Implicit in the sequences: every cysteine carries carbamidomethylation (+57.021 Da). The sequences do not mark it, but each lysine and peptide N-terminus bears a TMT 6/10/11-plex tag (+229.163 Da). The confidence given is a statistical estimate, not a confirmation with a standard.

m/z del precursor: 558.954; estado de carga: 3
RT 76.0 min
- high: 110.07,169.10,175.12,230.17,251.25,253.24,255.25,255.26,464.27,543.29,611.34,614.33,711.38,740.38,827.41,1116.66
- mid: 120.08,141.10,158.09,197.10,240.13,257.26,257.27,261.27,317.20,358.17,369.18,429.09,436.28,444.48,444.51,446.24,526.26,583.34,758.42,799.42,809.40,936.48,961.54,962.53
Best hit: SFFESHPAPAAER
Conf.: very strong, 99%
Next best: none in contention
PTMs: only the fixed ones; Formula: C73[13C]4H112N19[15N]O22; Calculated monoisotopic mass: 1673.8365 Da; Bonds covered: 10 of 12; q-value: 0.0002; Protein: Aminopeptidase (A0A3Q2E5U5); Location: 885-897; Precursor neutral mass: 1673.840 Da
Explained peaks:
- 175.12: y(1)
- 446.24: y(4)
- 543.29: y(5)
- 614.33: y(6)
- 711.38: y(7)
- 317.20: b(1)
- 464.27: b(2)
- 611.34: b(3)
- 740.38: b(4)
- 827.41: b(5)
- 158.09: y(1)-NH3
- 358.17: y(3)-NH3
- 526.26: y(5)-NH3
- 809.40: b(5)-H2O
- 436.28: a(2)
- 583.34: a(3)
- 799.42: a(5)
- 141.10: internal-PA-CO
- 169.10: internal-PA
- 240.13: internal-APA
- 369.18: internal-PAAE
- 110.07: immonium H
- 120.08: immonium F
- 230.17: tag ion

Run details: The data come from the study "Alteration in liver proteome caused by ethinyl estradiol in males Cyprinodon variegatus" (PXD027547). Origin (species): Cyprinodon variegatus. Recorded for this sample: run type: fraction series; material: liver; sex: male; TMT mix: 5 ethinyl estradiol 100 ng/L pools and 5 solvent control (DMSO) pools; time: 7 days exposure. Enzymatic digestion was performed using trypsin. Spectra from LTQ Orbitrap Elite.